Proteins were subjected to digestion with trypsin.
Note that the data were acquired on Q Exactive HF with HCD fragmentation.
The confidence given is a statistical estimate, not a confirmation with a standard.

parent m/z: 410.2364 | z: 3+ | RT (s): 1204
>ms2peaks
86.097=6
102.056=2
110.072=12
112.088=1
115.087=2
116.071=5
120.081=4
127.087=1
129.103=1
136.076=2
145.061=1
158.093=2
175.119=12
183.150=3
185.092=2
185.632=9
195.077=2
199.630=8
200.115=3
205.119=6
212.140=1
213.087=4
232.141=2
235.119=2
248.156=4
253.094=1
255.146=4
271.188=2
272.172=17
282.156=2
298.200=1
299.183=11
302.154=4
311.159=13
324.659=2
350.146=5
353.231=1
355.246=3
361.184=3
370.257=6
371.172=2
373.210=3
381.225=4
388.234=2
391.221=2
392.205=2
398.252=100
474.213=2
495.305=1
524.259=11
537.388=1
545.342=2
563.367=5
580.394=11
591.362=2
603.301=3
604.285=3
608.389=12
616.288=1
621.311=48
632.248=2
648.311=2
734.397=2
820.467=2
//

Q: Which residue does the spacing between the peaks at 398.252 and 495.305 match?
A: The gap is 97.053, which matches proline (P), residue mass 97.053.

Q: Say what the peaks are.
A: y(1)+ at 175.119 | y(2)+ at 272.172 | y(3)++ at 205.119 | y(4)+ at 524.259 | y(5)+ at 621.311 | y(5)++ at 311.159 | y(6)+ at 734.397 | b(1)+ at 200.115 | b(2)+ at 299.183 | b(3)+ at 398.252 | b(3)++ at 199.630 | b(4)+ at 495.305 | b(4)++ at 248.156 | b(5)+ at 608.389 | b(7)+ at 820.467 | y(1)-NH3+ at 158.093 | y(2)-NH3+ at 255.146 | y(3)-H2O+ at 391.221 | y(3)-NH3+ at 392.205 | y(5)-H2O+ at 603.301 | y(5)-NH3+ at 604.285 | y(5)-H2O++ at 302.154 | b(2)-NH3+ at 282.156 | b(3)-NH3+ at 381.225 | b(5)-NH3+ at 591.362 | a(2)+ at 271.188 | a(3)+ at 370.257 | a(5)+ at 580.394 | internal PD-CO at 185.092 | internal PD at 213.087 | internal HP at 235.119 | internal DH at 253.094 | internal PDH at 350.146 | L/I immonium at 86.097 | H immonium at 110.072 | R-NH3 immonium at 112.088

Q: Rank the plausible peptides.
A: [+43.0058]-RVVPLPDHPR 85%

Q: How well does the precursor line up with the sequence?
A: Calculation gives m/z 410.2352, hence an error of +3.0 ppm.

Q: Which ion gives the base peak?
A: The identity of the m/z 398.252 peak is b(3)+: the first 3 residues (RVV), charge 1+.

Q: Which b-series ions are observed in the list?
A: b1, b2, b3, b4, b5 and b7.